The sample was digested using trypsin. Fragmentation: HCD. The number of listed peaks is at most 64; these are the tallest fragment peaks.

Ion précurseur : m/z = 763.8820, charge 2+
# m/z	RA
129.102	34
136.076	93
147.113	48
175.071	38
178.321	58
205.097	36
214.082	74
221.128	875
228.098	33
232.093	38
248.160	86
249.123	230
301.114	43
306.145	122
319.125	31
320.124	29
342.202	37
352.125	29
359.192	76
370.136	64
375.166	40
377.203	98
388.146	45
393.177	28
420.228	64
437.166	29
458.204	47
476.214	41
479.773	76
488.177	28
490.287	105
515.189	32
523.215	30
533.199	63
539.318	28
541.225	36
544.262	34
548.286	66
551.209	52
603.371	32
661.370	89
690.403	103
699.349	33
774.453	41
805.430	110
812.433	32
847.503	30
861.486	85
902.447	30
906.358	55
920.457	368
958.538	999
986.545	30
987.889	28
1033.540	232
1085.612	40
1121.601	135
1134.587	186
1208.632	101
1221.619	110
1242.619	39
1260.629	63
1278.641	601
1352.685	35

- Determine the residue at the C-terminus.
  K, that is, lysine.

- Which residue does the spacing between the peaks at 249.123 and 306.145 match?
  Between the peaks lies a gap of 57.022, matching glycine (G), for which the residue mass is 57.021.

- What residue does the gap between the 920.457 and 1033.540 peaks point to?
  The separation is 113.083, consistent with leucine or isoleucine (L/I) at residue mass 113.084.

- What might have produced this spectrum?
  1) TFGSTIDDSLIETK	99%

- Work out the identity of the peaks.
  129.10 (y1-H2O) | 147.11 (y1) | 205.10 (FG internal) | 221.13 (a2) | 248.16 (y2) | 249.12 (b2) | 306.15 (b3) | 359.19 (y3-H2O) | 375.17 (b4-H2O) | 377.20 (y3) | 393.18 (b4) | 476.21 (b5-H2O) | 490.29 (y4) | 603.37 (y5) | 690.40 (y6) | 805.43 (y7) | 902.45 (y8-H2O) | 920.46 (y8) | 1033.54 (y9) | 1134.59 (y10) | 1221.62 (y11) | 1260.63 (y12-H2O) | 1278.64 (y12)

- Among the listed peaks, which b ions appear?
  b2, b3 and b4.